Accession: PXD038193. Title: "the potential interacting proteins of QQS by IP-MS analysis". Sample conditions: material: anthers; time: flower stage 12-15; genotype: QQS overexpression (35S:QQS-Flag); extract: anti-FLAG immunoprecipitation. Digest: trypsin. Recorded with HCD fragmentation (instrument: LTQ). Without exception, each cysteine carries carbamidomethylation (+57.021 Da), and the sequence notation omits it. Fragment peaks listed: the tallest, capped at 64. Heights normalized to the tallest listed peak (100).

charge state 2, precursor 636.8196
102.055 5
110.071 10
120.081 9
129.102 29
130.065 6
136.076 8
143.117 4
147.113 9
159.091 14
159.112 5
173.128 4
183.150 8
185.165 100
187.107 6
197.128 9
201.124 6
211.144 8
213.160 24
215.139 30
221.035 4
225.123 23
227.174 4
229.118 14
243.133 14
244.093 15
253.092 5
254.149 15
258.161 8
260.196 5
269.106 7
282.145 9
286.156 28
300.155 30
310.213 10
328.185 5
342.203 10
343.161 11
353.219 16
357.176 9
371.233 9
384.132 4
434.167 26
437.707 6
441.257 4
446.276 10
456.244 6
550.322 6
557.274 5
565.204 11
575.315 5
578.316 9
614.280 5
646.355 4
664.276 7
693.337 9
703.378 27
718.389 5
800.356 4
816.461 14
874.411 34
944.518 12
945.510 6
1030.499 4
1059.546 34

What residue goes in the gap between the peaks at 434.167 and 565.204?
gap=131.037; residue=methionine (M); residue mass=131.040

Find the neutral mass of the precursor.
The neutral mass is 1271.625 Da, from (m/z − 1.00728) × 2.

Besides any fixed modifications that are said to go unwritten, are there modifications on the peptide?
Negative.

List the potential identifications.
* ELGVPIVMHDY (confidence 0.99)

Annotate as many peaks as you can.
a1 at 102.055, imm(H) at 110.071, imm(Y) at 136.076, a2 at 215.139, b2-H2O at 225.123, b2 at 243.133, internal GVP at 254.149, b3-H2O at 282.145, b3 at 300.155, internal VPI at 310.213, internal MHD at 384.132, y3 at 434.167, y7++ at 437.707, y4 at 565.204, y5 at 664.276, internal PIVMHD at 693.337, y7 at 874.411, y9 at 1030.499

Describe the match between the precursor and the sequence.
With a calculated m/z of 636.8183, the error comes to +2.1 ppm.

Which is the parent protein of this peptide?
Ribulose bisphosphate carboxylase large chain (rbcL, O03042), residues 259 to 269 (shared; other genes: 3).